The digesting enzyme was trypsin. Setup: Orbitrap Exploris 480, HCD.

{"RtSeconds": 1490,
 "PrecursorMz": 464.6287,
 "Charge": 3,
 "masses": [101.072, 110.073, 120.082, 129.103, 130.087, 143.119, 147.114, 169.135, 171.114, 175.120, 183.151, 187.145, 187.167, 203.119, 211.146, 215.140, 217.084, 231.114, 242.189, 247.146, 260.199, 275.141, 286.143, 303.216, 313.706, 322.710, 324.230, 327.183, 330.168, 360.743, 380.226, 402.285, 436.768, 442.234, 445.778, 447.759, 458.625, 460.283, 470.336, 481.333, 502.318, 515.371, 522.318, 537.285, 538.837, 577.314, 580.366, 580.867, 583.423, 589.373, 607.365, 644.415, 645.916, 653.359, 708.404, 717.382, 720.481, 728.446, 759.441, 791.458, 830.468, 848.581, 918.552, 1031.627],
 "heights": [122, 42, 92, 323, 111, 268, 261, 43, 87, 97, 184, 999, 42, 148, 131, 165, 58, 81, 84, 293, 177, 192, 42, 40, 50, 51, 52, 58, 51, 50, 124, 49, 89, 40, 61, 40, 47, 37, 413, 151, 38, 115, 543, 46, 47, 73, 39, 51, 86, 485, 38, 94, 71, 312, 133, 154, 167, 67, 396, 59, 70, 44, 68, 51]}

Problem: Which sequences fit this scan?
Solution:
  TLTDLKHIPILK (99%)

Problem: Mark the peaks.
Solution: y1 (147.114), y2 (260.199), y3^2 (187.145), y4 (470.336), y5 (583.423), y6 (720.481), y6^2 (360.743), y7 (848.581), y8^2 (481.333), y10^2 (589.373), y11^2 (645.916), b2 (215.140), y1-18 (129.103), y1-17 (130.087), y2-18 (242.189), y10-18^2 (580.366), y10-17^2 (580.867), prec-18^3 (458.625), internal IPI (324.230), internal LTD (330.168), H immonium (110.073)

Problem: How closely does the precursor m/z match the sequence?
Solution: The deviation from the calculated m/z of 464.6255 is +6.8 ppm.

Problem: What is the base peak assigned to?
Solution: The peak at m/z 187.145 is assigned to y3^2, which represents the last 3 residues (ILK), charge 2+.

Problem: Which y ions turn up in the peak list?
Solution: y1, y2, y3, y4, y5, y6, y7, y8, y10 and y11.